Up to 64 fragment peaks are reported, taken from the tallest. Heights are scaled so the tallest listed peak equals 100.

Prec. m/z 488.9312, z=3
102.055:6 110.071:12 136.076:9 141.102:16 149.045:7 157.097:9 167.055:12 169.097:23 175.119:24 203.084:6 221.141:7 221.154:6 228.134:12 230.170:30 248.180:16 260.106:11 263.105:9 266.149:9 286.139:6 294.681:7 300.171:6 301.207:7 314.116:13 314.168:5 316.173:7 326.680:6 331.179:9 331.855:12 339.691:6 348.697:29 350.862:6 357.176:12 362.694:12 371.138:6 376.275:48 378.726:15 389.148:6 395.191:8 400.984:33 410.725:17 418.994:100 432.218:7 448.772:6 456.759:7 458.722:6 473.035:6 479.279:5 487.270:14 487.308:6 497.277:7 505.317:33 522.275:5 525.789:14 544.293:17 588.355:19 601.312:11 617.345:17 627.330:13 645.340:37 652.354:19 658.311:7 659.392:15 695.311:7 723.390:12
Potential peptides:
#1 [TMT6plex]-AADGTPAM[Oxidation]EK[TMT6plex], probability 99%
Error: +1.5 ppm; Share of listed intensity explained: 38%; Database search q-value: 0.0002; Observed mass: 1463.772 Da; Order not fixed by the main ion series: A2-D3
Peaks accounted for: 102.055 [imm. E], 230.170 [tag ion], 294.681 [y3-64^2], 301.207 [b1], 326.680 [y3^2], 376.275 [y1], 378.726 [y5-64^2], 410.725 [y5^2], 487.270 [b3], 487.308 [y2-18], 505.317 [y2], 544.293 [b4], 588.355 [y3-64], 617.345 [a5], 627.330 [b5-18], 645.340 [b5], 652.354 [y3], 659.392 [y4-64], 723.390 [y4]

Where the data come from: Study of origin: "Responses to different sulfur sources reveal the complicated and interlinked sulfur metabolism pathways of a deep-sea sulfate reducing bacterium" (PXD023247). The sample was taken from Oceanidesulfovibrio marinus. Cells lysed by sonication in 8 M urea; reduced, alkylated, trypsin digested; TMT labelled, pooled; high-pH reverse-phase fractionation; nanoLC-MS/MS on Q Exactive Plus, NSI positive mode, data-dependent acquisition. Recorded for this sample: run type: fraction series; strain: CS1; material: cells. Proteins were digested with trypsin. MS/MS on Q Exactive Plus, fragmentation by HCD.